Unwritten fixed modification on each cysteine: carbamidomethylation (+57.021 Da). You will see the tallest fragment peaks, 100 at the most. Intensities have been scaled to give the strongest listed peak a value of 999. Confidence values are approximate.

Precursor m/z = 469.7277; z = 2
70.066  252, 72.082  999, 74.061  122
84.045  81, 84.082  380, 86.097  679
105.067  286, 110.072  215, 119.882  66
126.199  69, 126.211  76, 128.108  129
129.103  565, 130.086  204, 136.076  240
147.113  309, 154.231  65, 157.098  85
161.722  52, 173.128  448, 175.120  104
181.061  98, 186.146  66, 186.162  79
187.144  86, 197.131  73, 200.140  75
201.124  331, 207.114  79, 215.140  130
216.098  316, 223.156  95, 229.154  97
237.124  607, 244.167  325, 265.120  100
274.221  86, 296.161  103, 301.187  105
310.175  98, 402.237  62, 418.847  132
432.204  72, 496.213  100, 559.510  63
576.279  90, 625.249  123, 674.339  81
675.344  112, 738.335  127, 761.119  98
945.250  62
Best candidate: VTLESM(ox)DK
Certainty: 0.98
Also possible: none in contention
Theoretical neutral mass: 937.4426 Da
Mass error: -1.9 ppm
Bond coverage: 4 of 7
Protein match: Calcium uniporter protein, mitochondrial (MCU, Q8IQ70)
Residues: 167-174
Species: Drosophila melanogaster
Precursor neutral mass: 937.441 Da
Stretches of unproven order: V1-T2, S5-D7
Fragment assignments:
* 147.11 = y1 +K
* 496.21 = y4 +SM(ox)D
* 625.25 = y5 +E
* 738.34 = y6 +L
* 201.12 = b2 +VT
* 129.10 = y1-18
* 130.09 = y1-17
* 674.34 = y6-64
* 173.13 = a2
* 72.08 = imm(V)
* 74.06 = imm(T)
* 84.05 = imm(E-18)
* 84.08 = imm(K-17)
* 86.10 = imm(L/I)

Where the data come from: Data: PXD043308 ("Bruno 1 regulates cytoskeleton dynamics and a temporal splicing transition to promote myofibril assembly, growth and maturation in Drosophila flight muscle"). This one is from Drosophila melanogaster. Conditions of this sample: material: flight muscle. Proteins were cut into peptides with trypsin. Tandem mass spectra were obtained on Q Exactive HF by means of HCD fragmentation.